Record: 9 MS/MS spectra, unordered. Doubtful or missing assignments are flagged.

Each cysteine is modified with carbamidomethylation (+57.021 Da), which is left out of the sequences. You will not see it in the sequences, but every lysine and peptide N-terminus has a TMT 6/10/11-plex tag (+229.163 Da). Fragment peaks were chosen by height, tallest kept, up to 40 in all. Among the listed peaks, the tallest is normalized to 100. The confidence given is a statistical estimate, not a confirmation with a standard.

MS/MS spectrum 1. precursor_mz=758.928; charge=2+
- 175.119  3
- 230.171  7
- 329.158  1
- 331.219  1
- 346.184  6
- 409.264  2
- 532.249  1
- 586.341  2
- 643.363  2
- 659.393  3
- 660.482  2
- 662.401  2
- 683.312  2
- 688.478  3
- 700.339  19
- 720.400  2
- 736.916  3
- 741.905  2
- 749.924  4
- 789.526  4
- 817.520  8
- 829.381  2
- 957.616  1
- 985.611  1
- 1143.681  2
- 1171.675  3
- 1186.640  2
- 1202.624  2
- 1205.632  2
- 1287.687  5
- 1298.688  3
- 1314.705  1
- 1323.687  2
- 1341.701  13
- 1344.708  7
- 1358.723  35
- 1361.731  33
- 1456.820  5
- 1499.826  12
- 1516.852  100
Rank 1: TKEPAGENGR (very high, 99%)
Modifications: only the fixed ones
Elemental formula: C58[13C]8H111N17[15N]2O21
Explained intensity: 57%
Stretches of unproven order: P4-A5, G6-E7
Annotated peaks: y1 = 175.119 | y3 = 346.184 | y5 = 532.249 | y7 = 700.339 | y8 = 829.381 | y9 = 1186.640 | b1 = 331.219 | b2 = 688.478 | b3 = 817.520 | b5 = 985.611 | b7 = 1171.675 | b7 2+ = 586.341 | b8 2+ = 643.363 | y3-NH3 = 329.158 | y7-NH3 = 683.312 | a2 = 660.482 | a3 = 789.526 | a5 = 957.616 | a7 = 1143.681 | p-H2O 2+ = 749.924 | p = 1516.852 | intact tag = 230.171

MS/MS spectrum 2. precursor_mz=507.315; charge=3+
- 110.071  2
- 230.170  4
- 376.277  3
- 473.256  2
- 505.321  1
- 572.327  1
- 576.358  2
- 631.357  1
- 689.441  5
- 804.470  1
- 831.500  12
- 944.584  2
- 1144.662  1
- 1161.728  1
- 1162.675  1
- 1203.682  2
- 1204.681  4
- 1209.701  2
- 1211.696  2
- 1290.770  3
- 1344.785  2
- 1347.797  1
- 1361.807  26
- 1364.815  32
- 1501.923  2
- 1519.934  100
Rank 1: EKDLAEK (moderate, 65%); or KEDLAEK (very low, 25%)
Annotated peaks for the first candidate: y1 = 376.277 | y2 = 505.321 | y3 = 576.358 | y4 = 689.441 | y5 = 804.470 | y6 = 1161.728 | b3 = 831.500 | b4 = 944.584 | b6 = 1144.662 | p = 1519.934 | intact tag = 230.170

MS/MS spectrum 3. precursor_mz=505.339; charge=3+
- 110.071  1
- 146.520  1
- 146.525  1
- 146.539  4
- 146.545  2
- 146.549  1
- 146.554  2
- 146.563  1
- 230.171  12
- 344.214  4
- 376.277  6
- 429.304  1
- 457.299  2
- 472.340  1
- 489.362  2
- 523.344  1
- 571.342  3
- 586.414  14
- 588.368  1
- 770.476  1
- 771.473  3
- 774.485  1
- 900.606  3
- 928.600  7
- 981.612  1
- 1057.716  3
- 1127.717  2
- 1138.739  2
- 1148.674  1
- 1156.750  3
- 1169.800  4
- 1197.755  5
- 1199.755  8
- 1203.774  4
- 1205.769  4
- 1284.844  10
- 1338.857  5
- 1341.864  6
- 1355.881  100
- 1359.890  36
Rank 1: NLNKPIK (low, 50%); or NINKPLK (low, 50%)
Annotated peaks for the first candidate: y1 = 376.277 | y2 = 489.362 | y3 = 586.414 | y4 2+ = 472.340 | y5 = 1057.716 | b1 = 344.214 | b2 = 457.299 | b3 = 571.342 | b4 = 928.600 | b6 = 1138.739 | a2 = 429.304 | a4 = 900.606 | intact tag = 230.171

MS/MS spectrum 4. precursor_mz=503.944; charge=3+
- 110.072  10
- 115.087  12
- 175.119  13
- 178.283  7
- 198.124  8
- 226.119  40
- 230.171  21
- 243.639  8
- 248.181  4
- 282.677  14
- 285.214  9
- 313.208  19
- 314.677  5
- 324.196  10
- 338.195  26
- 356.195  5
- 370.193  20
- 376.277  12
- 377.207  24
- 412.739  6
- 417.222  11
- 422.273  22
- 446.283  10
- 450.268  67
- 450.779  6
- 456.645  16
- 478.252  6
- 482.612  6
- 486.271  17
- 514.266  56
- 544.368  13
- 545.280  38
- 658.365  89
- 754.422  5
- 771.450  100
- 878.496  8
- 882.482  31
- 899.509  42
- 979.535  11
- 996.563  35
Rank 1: M(ox)HPQIIQQNR (very high, 99%)
Modifications: oxidation on M1
Elemental formula: C61[13C]4H109N20[15N]O18S
Explained intensity: 75%
Stretches of unproven order: Q8-N9
Annotated peaks: y1 = 175.119 | y3 = 417.222 | y4 = 545.280 | y5 = 658.365 | y6 = 771.450 | y7 = 899.509 | y8 = 996.563 | b1 = 377.207 | b2 = 514.266 | b4 2+ = 370.193 | y6-NH3 = 754.422 | y7-NH3 = 882.482 | y8-NH3 = 979.535 | b2-CH4SO = 450.268 | a2 = 486.271 | p-CH4SO 3+ = 482.612 | int(PQ-CO) = 198.124 | int(PQ) = 226.119 | immonium H = 110.072 | intact tag = 230.171

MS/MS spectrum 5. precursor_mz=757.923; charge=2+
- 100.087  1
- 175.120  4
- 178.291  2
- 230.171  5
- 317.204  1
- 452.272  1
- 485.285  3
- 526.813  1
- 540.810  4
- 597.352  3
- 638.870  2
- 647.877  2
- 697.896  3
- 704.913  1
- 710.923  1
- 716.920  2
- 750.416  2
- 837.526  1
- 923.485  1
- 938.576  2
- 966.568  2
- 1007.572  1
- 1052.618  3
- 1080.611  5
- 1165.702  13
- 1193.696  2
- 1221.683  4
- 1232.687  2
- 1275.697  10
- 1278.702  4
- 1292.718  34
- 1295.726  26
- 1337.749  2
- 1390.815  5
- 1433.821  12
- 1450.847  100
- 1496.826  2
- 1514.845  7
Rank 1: SYKENIM(ox)R (high, 90%)
Modifications: oxidation on M7
Elemental formula: C60[13C]8H113N15[15N]2O19S
Explained intensity: 20%
Stretches of unproven order: Y2-K3
Annotated peaks: y1 = 175.120 | b1 = 317.204 | b3 = 837.526 | b4 = 966.568 | b5 = 1080.611 | b5 2+ = 540.810 | b6 = 1193.696 | b6 2+ = 597.352 | y4-CH4SO = 485.285 | a2 = 452.272 | a4 = 938.576 | a5 = 1052.618 | a6 = 1165.702 | p = 1514.845 | intact tag = 230.171

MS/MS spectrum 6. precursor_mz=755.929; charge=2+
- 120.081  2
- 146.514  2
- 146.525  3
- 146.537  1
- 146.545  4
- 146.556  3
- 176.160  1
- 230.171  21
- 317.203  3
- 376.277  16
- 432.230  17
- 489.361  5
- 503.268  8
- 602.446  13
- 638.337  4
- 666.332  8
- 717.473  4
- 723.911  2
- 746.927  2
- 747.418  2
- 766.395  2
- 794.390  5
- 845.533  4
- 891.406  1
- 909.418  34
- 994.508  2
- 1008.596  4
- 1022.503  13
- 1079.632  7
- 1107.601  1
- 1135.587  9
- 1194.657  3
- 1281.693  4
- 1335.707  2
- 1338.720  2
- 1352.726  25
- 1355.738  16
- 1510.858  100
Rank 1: SDAYQDLIK (very high, 99%)
Modifications: only the fixed ones
Elemental formula: C62[13C]8H113N13[15N]2O21
Explained intensity: 81%
Stretches of unproven order: none
Annotated peaks: y1 = 376.277 | y2 = 489.361 | y3 = 602.446 | y4 = 717.473 | y5 = 845.533 | y6 = 1008.596 | y7 = 1079.632 | y8 = 1194.657 | b1 = 317.203 | b2 = 432.230 | b3 = 503.268 | b4 = 666.332 | b5 = 794.390 | b6 = 909.418 | b7 = 1022.503 | b8 = 1135.587 | b6-H2O = 891.406 | a4 = 638.337 | a5 = 766.395 | a7 = 994.508 | p-H2O 2+ = 746.927 | p-NH3 2+ = 747.418 | p = 1510.858 | intact tag = 230.171

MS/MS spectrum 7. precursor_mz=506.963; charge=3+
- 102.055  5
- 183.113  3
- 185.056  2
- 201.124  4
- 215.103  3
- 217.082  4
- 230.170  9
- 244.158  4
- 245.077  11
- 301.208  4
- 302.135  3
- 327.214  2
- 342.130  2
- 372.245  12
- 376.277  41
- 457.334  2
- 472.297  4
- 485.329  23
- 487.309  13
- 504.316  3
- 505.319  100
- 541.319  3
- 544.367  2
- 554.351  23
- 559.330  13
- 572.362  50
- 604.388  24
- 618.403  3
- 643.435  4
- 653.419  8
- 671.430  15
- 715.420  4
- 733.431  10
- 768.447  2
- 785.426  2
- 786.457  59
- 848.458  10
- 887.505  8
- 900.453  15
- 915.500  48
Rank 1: AALSVDEVEK (very high, 99%)
Modifications: only the fixed ones
Elemental formula: C61[13C]8H117N13[15N]2O22
Explained intensity: 91%
Stretches of unproven order: none
Annotated peaks: y1 = 376.277 | y2 = 505.319 | y3 = 604.388 | y4 = 733.431 | y5 = 848.458 | b1 = 301.208 | b2 = 372.245 | b3 = 485.329 | b4 = 572.362 | b5 = 671.430 | b6 = 786.457 | b7 = 915.500 | y2-H2O = 487.309 | y2-H2O 2+ = 244.158 | y4-H2O = 715.420 | b4-H2O = 554.351 | b5-H2O = 653.419 | b6-H2O = 768.447 | a3 = 457.334 | a4 = 544.367 | a5 = 643.435 | a7 = 887.505 | int(LS-H2O) = 183.113 | int(LS) = 201.124 | int(VD) = 215.103 | int(DE-CO) = 217.082 | int(DE) = 245.077 | int(SVD) = 302.135 | immonium E = 102.055 | intact tag = 230.170

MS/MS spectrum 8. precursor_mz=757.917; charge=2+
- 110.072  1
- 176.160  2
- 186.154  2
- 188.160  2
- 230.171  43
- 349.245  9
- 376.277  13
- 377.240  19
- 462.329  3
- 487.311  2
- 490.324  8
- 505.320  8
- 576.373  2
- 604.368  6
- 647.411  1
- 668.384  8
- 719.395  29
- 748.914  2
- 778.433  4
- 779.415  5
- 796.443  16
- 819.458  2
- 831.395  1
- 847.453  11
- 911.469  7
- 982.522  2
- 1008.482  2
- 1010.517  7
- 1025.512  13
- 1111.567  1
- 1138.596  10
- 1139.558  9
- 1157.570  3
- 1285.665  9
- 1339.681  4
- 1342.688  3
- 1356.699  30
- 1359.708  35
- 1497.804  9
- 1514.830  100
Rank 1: FINDQYEK (very high, 99%)
Modifications: only the fixed ones
Elemental formula: C64[13C]8H109N13[15N]2O20
Explained intensity: 77%
Stretches of unproven order: none
Annotated peaks: y1 = 376.277 | y2 = 505.320 | y3 = 668.384 | y4 = 796.443 | y5 = 911.469 | y6 = 1025.512 | y7 = 1138.596 | b1 = 377.240 | b2 = 490.324 | b3 = 604.368 | b4 = 719.395 | b5 = 847.453 | b6 = 1010.517 | b7 = 1139.558 | y2-H2O = 487.311 | y4-H2O = 778.433 | y4-NH3 = 779.415 | y6-NH3 = 1008.482 | a1 = 349.245 | a2 = 462.329 | a3 = 576.373 | a5 = 819.458 | a6 = 982.522 | a7 = 1111.567 | p-H2O 2+ = 748.914 | p = 1514.830 | intact tag = 230.171

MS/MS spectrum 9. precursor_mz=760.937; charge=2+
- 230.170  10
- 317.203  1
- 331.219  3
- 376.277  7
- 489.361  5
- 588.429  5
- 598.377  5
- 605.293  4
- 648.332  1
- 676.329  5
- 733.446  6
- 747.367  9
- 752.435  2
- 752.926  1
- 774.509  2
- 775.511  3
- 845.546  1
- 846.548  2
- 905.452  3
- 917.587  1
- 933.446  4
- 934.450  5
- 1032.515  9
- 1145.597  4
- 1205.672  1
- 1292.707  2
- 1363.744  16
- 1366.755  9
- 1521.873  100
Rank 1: SCQAAWVLK (very high, 99%)
Modifications: only the fixed ones
Elemental formula: C63[13C]8H115N15[15N]2O17S
Explained intensity: 31%
Stretches of unproven order: C2-Q3
Annotated peaks: y1 = 376.277 | y2 = 489.361 | y3 = 588.429 | y4 = 774.509 | y5 = 845.546 | b1 = 317.203 | b3 = 605.293 | b4 = 676.329 | b5 = 747.367 | b6 = 933.446 | b7 = 1032.515 | b8 = 1145.597 | a4 = 648.332 | a6 = 905.452 | intact tag = 230.170

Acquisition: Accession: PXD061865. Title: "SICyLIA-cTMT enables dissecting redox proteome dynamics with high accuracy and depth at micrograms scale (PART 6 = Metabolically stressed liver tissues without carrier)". Origin (species): Mus musculus. Experimental condition: strain: C57BL/6J background; material: liver; tmt channels: wild type and ob/ob mouse livers. The peptides result from digestion with trypsin. Spectra were acquired on Orbitrap Fusion Lumos. These are deconvoluted peaks, so an ion of higher charge, the precursor included, can appear at its 1+ m/z.